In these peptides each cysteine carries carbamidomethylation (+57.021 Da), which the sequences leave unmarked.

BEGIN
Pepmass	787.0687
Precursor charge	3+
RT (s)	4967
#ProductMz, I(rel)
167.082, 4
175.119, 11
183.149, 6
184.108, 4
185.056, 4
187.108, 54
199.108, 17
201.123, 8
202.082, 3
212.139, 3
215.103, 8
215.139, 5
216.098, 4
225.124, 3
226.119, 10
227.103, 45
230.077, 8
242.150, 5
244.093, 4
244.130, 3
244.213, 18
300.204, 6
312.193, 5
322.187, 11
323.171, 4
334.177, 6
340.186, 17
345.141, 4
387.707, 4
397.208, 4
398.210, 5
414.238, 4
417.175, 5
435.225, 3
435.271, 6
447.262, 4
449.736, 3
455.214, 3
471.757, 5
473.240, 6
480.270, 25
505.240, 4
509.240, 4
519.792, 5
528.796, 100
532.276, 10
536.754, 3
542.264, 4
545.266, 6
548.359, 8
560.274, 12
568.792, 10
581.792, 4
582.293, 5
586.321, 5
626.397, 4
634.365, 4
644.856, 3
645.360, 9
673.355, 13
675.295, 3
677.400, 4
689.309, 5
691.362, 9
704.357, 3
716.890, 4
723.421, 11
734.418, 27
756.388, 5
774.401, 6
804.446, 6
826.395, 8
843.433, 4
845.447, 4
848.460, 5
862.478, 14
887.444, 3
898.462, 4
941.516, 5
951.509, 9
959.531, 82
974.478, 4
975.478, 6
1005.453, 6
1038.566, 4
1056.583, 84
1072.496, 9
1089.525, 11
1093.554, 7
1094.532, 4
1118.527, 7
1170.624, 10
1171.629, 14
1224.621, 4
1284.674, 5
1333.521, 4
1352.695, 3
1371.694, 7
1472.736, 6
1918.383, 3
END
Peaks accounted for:
m/z 175.12: y1
m/z 322.19: y2
m/z 435.27: y3
m/z 548.36: y4
m/z 677.40: y5
m/z 734.42: y6
m/z 862.48: y7
m/z 959.53: y8
m/z 480.27: y8^2+
m/z 1056.58: y9
m/z 528.80: y9^2+
m/z 1170.62: y10
m/z 1284.67: y11
m/z 1371.69: y12
m/z 1472.74: y13
m/z 215.10: b2
m/z 887.44: b8
m/z 845.45: y7-17
m/z 941.52: y8-18
m/z 471.76: y8-17^2+
m/z 1038.57: y9-18
m/z 519.79: y9-18^2+
m/z 187.11: a2
m/z 199.11: int PE-28
m/z 202.08: int SN
m/z 215.14: int LT
m/z 226.12: int PQ
m/z 227.10: int PE
m/z 323.17: int PPQ
m/z 334.18: int LGY
m/z 340.19: int PEL
m/z 397.21: int PELG
m/z 417.18: int TSNN
m/z 435.23: int GYLT
m/z 447.26: int LGYL
m/z 560.27: int PELGY
m/z 673.36: int PELGYL
m/z 1171.63: y10 isotope
Candidates:
- DVPELGYLTSNNPPQGELLFR | 99%
Elemental formula: C106H163N27O34
Precursor error: -0.6 ppm
Matched intensity: 66%
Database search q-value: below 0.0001
Protein match: Long-chain-fatty-acid--CoA ligase, putative (EHI_127830, C4M520)
Residues: 490-510
Neutral mass: 2358.184 Da
Residues the ladder does not order: D1-V2, P3-L8

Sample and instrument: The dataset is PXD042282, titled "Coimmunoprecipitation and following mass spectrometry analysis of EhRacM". Sample from Entamoeba histolytica HM-1:IMSS. The sample: strain: HM-1:IMSS; material: trophozoites; genotype: HA-EhRacM overexpression; treatment: DSP crosslinking; medium: BIS medium; extract: anti-HA co-immunoprecipitation eluate. Proteolytic enzyme: trypsin. Instrument: Orbitrap Fusion Lumos.